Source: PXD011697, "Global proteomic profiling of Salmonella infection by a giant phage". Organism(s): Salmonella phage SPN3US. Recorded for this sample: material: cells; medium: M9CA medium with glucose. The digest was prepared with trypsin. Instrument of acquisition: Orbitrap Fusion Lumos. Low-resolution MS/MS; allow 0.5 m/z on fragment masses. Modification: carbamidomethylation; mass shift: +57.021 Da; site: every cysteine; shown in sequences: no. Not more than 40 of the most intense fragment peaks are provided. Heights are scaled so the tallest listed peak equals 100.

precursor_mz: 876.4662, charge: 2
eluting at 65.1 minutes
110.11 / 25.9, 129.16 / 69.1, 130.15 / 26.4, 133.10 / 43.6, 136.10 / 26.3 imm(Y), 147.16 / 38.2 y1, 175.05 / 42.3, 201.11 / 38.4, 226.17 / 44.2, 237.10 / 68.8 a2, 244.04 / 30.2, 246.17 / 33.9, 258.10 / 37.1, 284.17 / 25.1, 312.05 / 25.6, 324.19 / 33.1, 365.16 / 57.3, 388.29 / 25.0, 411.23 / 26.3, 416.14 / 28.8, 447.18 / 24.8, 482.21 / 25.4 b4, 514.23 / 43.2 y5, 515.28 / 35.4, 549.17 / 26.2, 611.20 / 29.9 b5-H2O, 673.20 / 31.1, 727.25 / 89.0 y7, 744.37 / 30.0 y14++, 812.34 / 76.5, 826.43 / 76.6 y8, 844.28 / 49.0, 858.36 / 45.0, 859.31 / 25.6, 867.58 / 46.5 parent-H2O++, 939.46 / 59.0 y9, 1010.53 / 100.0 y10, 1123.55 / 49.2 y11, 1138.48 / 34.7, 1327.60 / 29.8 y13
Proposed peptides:
  TYCGFIAIVGRPNVGK [near certain, 99%]
Formula: C79H126N22O21S
Mass error: -0.6 ppm
Bond coverage: 10 of 15
Measured neutral mass: 1750.918 Da
Order not shown by the fragments: T1-Y2, G10-R11, P12-G15